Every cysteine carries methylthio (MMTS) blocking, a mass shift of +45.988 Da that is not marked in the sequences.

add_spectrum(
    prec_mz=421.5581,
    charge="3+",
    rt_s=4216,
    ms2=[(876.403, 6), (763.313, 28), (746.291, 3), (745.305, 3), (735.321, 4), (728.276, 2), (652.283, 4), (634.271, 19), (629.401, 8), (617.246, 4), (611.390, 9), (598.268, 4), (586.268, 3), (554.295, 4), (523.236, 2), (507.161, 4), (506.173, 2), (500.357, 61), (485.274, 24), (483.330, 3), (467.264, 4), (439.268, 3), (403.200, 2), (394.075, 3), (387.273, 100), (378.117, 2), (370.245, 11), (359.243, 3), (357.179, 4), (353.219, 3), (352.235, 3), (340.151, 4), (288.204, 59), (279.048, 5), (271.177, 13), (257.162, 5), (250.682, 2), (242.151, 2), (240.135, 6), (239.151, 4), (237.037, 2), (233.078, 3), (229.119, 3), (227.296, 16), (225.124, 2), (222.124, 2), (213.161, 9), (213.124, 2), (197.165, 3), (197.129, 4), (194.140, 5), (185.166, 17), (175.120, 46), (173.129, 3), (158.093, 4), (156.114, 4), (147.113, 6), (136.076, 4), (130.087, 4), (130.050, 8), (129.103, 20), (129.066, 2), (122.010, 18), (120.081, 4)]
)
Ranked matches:
* KQLDCELVIR, probability 50%
* KQLDCEIVIR, probability 50%
Leucine and isoleucine cannot be told apart here.
Peak assignments, taking the likeliest candidate:
* 158.093 = y1-NH3
* 175.120 = y1
* 185.166 = LV-CO internal
* 194.140 = y3++
* 213.161 = LV internal
* 229.119 = LD internal
* 239.151 = b2-H2O
* 240.135 = b2-NH3
* 242.151 = QL internal
* 250.682 = y4++
* 257.162 = b2
* 271.177 = y2-NH3
* 279.048 = CE internal
* 288.204 = y2
* 352.235 = b3-H2O
* 353.219 = b3-NH3
* 357.179 = QLD internal
* 370.245 = b3
* 378.117 = LDC internal
* 387.273 = y3
* 394.075 = DCE internal
* 467.264 = b4-H2O
* 483.330 = y4-NH3
* 485.274 = b4
* 500.357 = y4
* 506.173 = QLDC internal
* 507.161 = LDCE internal
* 611.390 = y5-H2O
* 617.246 = b5-NH3
* 629.401 = y5
* 634.271 = b5
* 735.321 = a6
* 745.305 = b6-H2O
* 746.291 = b6-NH3
* 763.313 = b6
* 876.403 = b7

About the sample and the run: The sample material stems from Arabidopsis thaliana. Recorded for this sample: strain: Col-0; material: seedlings, 7-day-old; extract: streptavidin pull-down of biotinylated proteins, on-bead trypsin digest. The peptides come from proteins digested with trypsin. Acquisition: HCD on Orbitrap Exploris 480.